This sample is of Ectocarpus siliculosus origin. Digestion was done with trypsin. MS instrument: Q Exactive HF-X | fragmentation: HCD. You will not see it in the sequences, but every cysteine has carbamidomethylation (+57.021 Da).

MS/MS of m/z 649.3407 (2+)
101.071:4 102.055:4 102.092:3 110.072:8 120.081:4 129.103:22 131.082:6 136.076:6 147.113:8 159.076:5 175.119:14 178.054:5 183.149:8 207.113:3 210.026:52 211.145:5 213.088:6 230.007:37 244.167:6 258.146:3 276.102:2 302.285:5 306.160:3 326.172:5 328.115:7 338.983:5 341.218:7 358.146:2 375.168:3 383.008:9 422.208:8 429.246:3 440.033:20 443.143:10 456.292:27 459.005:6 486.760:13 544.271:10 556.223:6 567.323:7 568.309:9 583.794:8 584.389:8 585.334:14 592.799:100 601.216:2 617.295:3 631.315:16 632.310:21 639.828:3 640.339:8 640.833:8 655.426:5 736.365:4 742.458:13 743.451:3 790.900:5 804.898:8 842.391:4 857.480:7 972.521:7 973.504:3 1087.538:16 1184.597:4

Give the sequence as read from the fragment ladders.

The precursor has m/z 649.3407 and charge 2+, which gives a neutral mass of 1296.667 Da.

y series, read from the C-terminus, starting from water plus a proton (19.018):
y1 175.119: +156.101 = R
y 456.292: +281.173 = a gap, not read here
y 584.389: +128.097 = K
y 655.426: +71.037 = A
y 742.458: +87.032 = S
y 857.480: +115.022 = D
y 972.521: +115.041 = D
y 1087.538: +115.017 = D
y 1184.597: +97.059 = P
Difference between MH+ and the last y ion: 113.08 = L/I

The b-ion series, read from the N-terminus, with a start of 1.007 (one proton):
b2 211.145: +210.138 = tentatively L/I + P, order unknown
b3 326.172: +115.027 = D
b5 556.223: +230.051 = tentatively D + D
b 842.391: +286.168 = a gap, not read here

From these steps alone: LPDDDSAK[281.173 Da]R. Mass does not tell L from I, so L stands for either.

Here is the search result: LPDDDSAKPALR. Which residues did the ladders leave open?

PAL accounts for the 281.173 gap (calc. 281.174).
Whole peptide: calculated 1296.667 Da, measured 1296.667.

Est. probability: 99%
Marked peaks:
131.082  int(SA-CO)
159.076  int(SA)
175.119  y1
183.149  a2
211.145  b2
213.088  int(PD)
326.172  b3
328.115  int(PDD)
429.246  y8^2
443.143  int(PDDD)
456.292  y4
486.760  y9^2
544.271  y10^2
556.223  b5
583.794  y11-H2O^2
584.389  y5
592.799  y11^2
640.339  precursor-H2O^2
640.833  precursor-NH3^2
655.426  y6
742.458  y7
842.391  b8
857.480  y8
972.521  y9
1087.538  y10
1184.597  y11